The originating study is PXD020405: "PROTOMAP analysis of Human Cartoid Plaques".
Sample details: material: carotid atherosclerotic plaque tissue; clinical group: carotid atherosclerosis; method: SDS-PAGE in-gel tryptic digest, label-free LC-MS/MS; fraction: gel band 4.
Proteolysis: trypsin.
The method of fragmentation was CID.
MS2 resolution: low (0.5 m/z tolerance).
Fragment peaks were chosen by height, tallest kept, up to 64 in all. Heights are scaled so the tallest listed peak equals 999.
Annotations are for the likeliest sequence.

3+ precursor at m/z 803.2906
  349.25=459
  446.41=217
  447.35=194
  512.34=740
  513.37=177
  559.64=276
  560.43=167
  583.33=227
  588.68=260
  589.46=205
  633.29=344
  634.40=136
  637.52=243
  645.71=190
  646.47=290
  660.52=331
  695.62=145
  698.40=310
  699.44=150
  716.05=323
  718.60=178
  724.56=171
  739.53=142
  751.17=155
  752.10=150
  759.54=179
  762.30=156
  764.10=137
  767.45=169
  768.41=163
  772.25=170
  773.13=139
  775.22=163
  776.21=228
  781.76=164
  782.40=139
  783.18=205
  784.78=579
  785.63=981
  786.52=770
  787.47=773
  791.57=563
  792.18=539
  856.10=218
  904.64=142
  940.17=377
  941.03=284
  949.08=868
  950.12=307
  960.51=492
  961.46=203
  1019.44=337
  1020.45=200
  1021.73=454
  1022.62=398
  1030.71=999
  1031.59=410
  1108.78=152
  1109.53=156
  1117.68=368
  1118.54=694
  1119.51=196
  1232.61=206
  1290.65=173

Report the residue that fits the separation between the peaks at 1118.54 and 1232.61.
For a gap of 114.07, the match is asparagine (N), with residue mass 114.04.

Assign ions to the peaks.
349.25 is y2+, 512.34 is y3+, 583.33 is y4+, 698.40 is y5+, 960.51 is y7+, 588.68 is y9++, 1290.65 is y10+, 645.71 is y10++, 695.62 is y11++, 775.22 is b6+, 1019.44 is b8+, 1118.54 is b9+, 1232.61 is b10+, 660.52 is b11++, 782.40 is b13++, 856.10 is b14++, 949.08 is b16++, 1030.71 is b17++, 1117.68 is b18++, 716.05 is b12-H2O++, 904.64 is b15-H2O++, 513.37 is y3+ M+1, 699.44 is y5+ M+1, 961.46 is y7+ M+1, 1020.45 is b8+ M+1, 1119.51 is b9+ M+1

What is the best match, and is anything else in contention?
* HC[+57.0215]EC[+57.0215]STDEVNSEDM[+15.9949]DAYC[+71.0371]R (prob. 90%)

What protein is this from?
Integrin beta-1 (ITGB1, P05556), residues 499 to 517.

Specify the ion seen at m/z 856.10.
Peak m/z 856.10 -> b14++: the first 14 residues (HCECSTDEVNSEDM), charge 2+.